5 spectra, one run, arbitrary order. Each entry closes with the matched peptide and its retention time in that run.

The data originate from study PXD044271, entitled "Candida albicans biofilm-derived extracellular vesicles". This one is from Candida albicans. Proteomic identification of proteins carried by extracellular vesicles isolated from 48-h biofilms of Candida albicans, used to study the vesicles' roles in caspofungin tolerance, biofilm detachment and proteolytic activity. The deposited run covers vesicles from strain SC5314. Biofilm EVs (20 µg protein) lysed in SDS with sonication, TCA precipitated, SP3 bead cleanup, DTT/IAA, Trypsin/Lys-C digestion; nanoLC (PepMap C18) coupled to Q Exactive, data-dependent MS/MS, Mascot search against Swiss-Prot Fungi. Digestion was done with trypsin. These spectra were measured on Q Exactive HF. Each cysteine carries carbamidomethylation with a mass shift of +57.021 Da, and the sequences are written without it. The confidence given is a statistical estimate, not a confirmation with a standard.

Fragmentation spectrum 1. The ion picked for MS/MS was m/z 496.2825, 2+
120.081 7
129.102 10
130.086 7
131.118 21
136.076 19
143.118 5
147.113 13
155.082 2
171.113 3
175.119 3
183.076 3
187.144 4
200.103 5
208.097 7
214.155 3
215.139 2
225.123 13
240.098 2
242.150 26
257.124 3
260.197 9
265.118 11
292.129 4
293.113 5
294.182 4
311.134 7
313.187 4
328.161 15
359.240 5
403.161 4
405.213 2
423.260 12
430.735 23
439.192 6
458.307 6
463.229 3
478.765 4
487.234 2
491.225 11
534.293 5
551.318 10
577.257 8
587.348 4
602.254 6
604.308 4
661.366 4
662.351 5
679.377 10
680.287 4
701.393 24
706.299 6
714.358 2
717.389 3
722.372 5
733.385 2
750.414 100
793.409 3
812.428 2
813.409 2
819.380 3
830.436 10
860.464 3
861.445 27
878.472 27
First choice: IQAQQYLK
Chance of being right: 99%
Ion assignments:
147.113 y1
260.197 y2
423.260 y3
551.318 y4
679.377 y5
750.414 y6
878.472 y7
242.150 b2
313.187 b3
129.102 y1-18
130.086 y1-17
534.293 y4-17
662.351 y5-17
733.385 y6-17
861.445 y7-17
225.123 b2-17
714.358 b6-18
214.155 a2
200.103 internal QA
257.124 internal QQ
292.129 internal QY
328.161 internal QAQ
405.213 internal QYL
491.225 internal AQQY
136.076 Imm-Y
RT (min): 38.6

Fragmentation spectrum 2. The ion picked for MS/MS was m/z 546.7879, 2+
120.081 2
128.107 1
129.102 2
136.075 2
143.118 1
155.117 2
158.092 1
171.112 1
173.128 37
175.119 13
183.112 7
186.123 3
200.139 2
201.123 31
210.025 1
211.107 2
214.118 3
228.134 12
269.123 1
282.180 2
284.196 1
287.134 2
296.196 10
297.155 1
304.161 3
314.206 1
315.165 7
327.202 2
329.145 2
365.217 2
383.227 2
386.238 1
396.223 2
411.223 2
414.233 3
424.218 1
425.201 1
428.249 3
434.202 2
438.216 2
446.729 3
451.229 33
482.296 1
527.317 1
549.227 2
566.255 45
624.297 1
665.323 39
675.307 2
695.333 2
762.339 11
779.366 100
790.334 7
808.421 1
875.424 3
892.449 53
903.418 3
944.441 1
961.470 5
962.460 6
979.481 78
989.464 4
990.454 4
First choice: ISINVDFER
Chance of being right: 99%
Ion assignments:
175.119 y1
304.161 y2
451.229 y3
566.255 y4
665.323 y5
779.366 y6
892.449 y7
446.729 y7^2
979.481 y8
201.123 b2
314.206 b3
428.249 b4
527.317 b5
158.092 y1-17
287.134 y2-17
434.202 y3-17
549.227 y4-17
762.339 y6-17
875.424 y7-17
438.216 y7-17^2
961.470 y8-18
962.460 y8-17
183.112 b2-18
296.196 b3-18
411.223 b4-17
173.128 a2
186.123 internal NV-28
200.139 internal IN-28
214.118 internal NV
228.134 internal IN
297.155 internal SIN-18
315.165 internal SIN
327.202 internal INV
329.145 internal NVD
414.233 internal SINV
120.081 Imm-F
RT (min): 56.2

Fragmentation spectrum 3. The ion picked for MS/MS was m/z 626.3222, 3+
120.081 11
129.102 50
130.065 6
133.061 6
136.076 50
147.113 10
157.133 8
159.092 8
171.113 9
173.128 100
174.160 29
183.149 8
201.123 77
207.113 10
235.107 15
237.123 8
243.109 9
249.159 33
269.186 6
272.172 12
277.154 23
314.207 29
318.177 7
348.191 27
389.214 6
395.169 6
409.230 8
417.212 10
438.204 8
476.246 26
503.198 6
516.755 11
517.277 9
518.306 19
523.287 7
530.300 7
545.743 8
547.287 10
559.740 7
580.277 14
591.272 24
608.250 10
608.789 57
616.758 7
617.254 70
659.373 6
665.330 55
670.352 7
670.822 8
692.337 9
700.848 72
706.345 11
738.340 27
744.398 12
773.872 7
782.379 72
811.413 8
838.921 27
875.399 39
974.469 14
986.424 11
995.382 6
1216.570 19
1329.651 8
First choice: SIIYALGGQVHFDSAGNK
Chance of being right: 99%
Ion assignments:
147.113 y1
318.177 y3
389.214 y4
476.246 y5
591.272 y6
738.340 y7
875.399 y8
438.204 y8^2
974.469 y9
580.277 y11^2
1216.570 y12
608.789 y12^2
1329.651 y13
665.330 y13^2
700.848 y14^2
782.379 y15^2
838.921 y16^2
201.123 b2
314.207 b3
129.102 y1-18
692.337 y14-17^2
773.872 y15-17^2
530.300 b5-18
173.128 a2
171.113 internal LG
207.113 internal YA-28
235.107 internal YA
243.109 internal GGQ
249.159 internal IY-28
277.154 internal IY
348.191 internal IYA
120.081 Imm-F
136.076 Imm-Y
RT (min): 58.1

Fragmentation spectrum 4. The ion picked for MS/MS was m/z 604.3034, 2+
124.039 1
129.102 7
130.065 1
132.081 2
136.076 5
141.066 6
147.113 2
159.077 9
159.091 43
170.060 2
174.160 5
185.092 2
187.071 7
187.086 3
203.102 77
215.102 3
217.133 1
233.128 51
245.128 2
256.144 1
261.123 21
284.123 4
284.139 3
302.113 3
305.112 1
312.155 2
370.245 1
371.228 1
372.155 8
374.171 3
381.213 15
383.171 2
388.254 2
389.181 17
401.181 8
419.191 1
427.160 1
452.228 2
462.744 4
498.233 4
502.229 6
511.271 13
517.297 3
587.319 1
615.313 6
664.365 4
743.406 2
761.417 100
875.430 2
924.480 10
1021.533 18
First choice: GEPYPFEQLK
Chance of being right: 99%
Ion assignments:
147.113 y1
388.254 y3
517.297 y4
664.365 y5
761.417 y6
381.213 y6^2
924.480 y7
462.744 y7^2
1021.533 y8
511.271 y8^2
187.071 b2
284.123 b3
129.102 y1-18
370.245 y3-18
371.228 y3-17
743.406 y6-18
159.077 a2
217.133 internal PF-28
233.128 internal PY-28
245.128 internal PF
261.123 internal PY
374.171 internal PFE
502.229 internal PFEQ
615.313 internal PFEQL
136.076 Imm-Y
RT (min): 53.4

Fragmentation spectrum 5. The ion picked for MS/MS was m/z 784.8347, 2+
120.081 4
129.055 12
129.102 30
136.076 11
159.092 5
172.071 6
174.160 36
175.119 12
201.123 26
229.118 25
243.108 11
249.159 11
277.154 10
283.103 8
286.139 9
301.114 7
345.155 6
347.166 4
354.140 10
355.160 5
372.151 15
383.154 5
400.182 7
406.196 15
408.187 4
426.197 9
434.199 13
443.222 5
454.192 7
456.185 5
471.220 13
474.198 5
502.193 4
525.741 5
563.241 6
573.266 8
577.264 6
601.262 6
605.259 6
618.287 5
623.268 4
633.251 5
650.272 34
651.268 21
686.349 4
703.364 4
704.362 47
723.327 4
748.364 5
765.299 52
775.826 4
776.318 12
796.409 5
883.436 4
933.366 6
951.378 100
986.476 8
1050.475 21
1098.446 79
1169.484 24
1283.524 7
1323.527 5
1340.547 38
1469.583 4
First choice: VEGNAFWDSESGDR
Chance of being right: 99%
Ion assignments:
175.119 y1
347.166 y3
434.199 y4
563.241 y5
650.272 y6
765.299 y7
383.154 y7^2
951.378 y8
1098.446 y9
1169.484 y10
1283.524 y11
1340.547 y12
1469.583 y13
229.118 b2
286.139 b3
400.182 b4
471.220 b5
618.287 b6
633.251 y6-17
933.366 y8-18
1323.527 y12-17
454.192 b5-17
601.262 b6-17
201.123 a2
443.222 a5
775.826 precursor-18^2
776.318 precursor-17^2
172.071 internal GN
243.108 internal GNA
283.103 internal EGN-18
301.114 internal EGN
372.151 internal EGNA
120.081 Imm-F
159.092 Imm-W
RT (min): 51.6